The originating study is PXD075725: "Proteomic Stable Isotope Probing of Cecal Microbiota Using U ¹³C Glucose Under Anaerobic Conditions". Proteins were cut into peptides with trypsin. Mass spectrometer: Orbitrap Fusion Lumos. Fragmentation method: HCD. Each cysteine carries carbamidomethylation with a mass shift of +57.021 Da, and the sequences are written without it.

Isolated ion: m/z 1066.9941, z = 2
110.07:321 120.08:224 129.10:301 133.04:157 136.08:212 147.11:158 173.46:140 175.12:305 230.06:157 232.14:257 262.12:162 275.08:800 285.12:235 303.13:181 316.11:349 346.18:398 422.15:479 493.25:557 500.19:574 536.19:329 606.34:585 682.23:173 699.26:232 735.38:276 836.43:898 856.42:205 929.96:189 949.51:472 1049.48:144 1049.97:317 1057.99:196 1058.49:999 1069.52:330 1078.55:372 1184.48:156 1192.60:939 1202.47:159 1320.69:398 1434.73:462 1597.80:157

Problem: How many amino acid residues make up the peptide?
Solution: Length: 17 residues.

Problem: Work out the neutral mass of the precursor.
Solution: Multiplying (m/z − 1.00728) by 2 gives a neutral mass of 2131.974 Da.

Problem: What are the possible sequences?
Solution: CNFNYNKNEITELFNGR
Confidence: 99%

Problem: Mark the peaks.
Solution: 120.08 (imm. F); 133.04 (a1); 136.08 (imm. Y); 175.12 (y1); 232.14 (y2); 262.12 (int NF); 275.08 (b2); 346.18 (y3); 422.15 (b3); 493.25 (y4); 536.19 (b4); 606.34 (y5); 682.23 (b5-17); 699.26 (b5); 735.38 (y6); 836.43 (y7); 856.42 (y14^2); 929.96 (y15^2); 949.51 (y8); 1057.99 (precursor-18^2); 1058.49 (precursor-17^2); 1078.55 (y9); 1184.48 (b9); 1192.60 (y10); 1320.69 (y11); 1434.73 (y12); 1597.80 (y13)